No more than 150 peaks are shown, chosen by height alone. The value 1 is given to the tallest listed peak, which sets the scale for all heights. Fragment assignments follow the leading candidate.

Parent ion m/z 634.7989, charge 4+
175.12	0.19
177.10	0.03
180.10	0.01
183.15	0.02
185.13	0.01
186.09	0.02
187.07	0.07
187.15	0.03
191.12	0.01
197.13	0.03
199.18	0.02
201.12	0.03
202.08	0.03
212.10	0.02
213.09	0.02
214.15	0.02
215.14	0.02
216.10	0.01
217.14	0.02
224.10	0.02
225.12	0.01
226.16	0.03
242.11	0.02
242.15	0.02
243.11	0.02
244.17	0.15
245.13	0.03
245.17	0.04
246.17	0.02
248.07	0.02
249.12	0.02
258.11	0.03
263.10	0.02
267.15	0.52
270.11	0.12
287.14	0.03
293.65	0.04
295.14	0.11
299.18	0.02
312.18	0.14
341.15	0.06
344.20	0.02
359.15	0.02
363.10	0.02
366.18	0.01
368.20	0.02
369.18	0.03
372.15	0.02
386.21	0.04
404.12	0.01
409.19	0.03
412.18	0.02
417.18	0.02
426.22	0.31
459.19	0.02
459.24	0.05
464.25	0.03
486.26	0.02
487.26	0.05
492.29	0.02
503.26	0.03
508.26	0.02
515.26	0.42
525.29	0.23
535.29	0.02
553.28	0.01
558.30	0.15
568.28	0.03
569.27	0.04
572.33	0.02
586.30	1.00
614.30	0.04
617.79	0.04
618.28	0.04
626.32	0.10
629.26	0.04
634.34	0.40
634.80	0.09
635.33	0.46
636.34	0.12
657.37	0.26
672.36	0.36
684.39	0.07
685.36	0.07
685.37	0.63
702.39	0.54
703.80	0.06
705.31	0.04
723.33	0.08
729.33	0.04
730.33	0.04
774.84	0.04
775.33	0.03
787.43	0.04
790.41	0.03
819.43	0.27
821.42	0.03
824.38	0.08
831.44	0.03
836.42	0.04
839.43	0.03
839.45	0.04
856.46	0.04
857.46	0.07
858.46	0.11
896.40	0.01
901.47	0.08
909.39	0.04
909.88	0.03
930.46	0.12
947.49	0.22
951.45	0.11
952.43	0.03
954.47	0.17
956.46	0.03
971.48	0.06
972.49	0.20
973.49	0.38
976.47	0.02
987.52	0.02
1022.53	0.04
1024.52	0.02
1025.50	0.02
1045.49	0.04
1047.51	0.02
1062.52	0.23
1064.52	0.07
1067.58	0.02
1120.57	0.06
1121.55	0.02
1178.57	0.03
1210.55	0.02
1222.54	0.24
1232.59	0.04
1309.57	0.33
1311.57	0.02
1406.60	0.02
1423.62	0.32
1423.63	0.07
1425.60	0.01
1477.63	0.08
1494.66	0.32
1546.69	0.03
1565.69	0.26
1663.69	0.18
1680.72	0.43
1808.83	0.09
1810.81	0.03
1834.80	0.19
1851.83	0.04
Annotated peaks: y1 175.12; y2 312.18; y3 426.22; y4 525.29; y5 672.36; y6 819.43; y7 947.49; y8 1062.52; y9 1222.54; y10 1309.57; y11 1423.62; y12 1494.66; y13 1565.69; y14 1680.72; y15 1851.83; b3 299.18; b4 386.21; b5 515.26; b6 586.30; b6(2+) 293.65; b7 685.37; b8 856.46; b9 971.48; b9(2+) 486.26; y3-NH3 409.19; y4-NH3 508.26; y7-NH3 930.46; y8-NH3 1045.49; y11-NH3 1406.60; y11-NH3(2+) 703.80; y12-NH3 1477.63; y13-NH3(2+) 774.84; y14-NH3 1663.69; y15-NH3 1834.80; b4-H2O 368.20; b5-H2O(2+) 249.12; b6-H2O 568.28; b6-NH3 569.27; b8-NH3 839.43; b9-NH3 954.47; b10-H2O 1024.52; b10-NH3 1025.50; b14-NH3(2+) 729.33; a5 487.26; a6 558.30; a7 657.37; parent(4+) 634.80; internal AN 186.09; internal DA 187.07; internal NS 202.08; internal SC(cam) 248.07; internal DAA 258.11; internal FF-CO 267.15; internal K(carb)D 287.14; internal FF 295.14; internal AASE 359.15; internal SC(cam)D 363.10; internal DAAN 372.15; internal C(cam)DQ 404.12; y13-NH3(2+) iso1 775.33
Rank 1: RAASEAVK(carb)DAANSC(cam)DQFFVNHR
Conf.: 0.90
Calculated monoisotopic mass: 2535.1673 Da
Explained intensity: 63%
Bond coverage: 19 of 21
Source protein: Small ribosomal subunit protein uS2 (rpsB, A0A176X538)
Residues: 74-95
Organism: Enterobacter cloacae

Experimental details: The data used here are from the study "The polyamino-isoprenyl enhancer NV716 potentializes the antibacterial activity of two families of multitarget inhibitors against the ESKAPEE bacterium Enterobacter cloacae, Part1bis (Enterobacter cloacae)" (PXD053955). The biological material was derived from Enterobacter cloacae. Experimental condition: strain: ATCC 23355; material: cell lysate; extract: streptavidin enrichment of click-labelled proteins. Proteins were digested with trypsin. For these measurements the instrument was Q Exactive Plus. The peak lists were processed by MaxQuant, which moves fragments of known charge to their 1+ m/z.